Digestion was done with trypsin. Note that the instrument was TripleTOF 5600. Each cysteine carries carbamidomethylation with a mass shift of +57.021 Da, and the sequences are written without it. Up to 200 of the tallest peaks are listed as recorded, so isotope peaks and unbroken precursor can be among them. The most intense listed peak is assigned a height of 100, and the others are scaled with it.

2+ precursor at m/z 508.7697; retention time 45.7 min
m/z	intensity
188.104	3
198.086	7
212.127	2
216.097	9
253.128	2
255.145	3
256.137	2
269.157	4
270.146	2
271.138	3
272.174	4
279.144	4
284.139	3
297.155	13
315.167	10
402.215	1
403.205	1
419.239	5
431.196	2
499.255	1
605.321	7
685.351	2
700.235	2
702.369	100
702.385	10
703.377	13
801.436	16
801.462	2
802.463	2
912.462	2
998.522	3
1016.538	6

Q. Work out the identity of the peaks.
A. y2 +PR = 272.174 | y3 +F = 419.239 | y4 +W = 605.321 | y5 +P = 702.369 | y6 +V = 801.436 | b2 +NT = 216.097 | b3 +V = 315.167 | y2-NH3 = 255.145 | y3-NH3 = 402.215 | y5-NH3 = 685.351 | b2-H2O = 198.086 | b3-H2O = 297.155 | a2 = 188.104 | int. PW = 284.139 | y5 13C = 703.377

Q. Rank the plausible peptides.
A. NTVPWFPR
P(correct): 99%

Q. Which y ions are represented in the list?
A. y2, y3, y4, y5 and y6.

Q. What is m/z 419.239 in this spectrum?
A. The ion y3 gives the peak at m/z 419.239; it corresponds to the last 3 residues (FPR), charge 1+.

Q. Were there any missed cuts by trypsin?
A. There are none.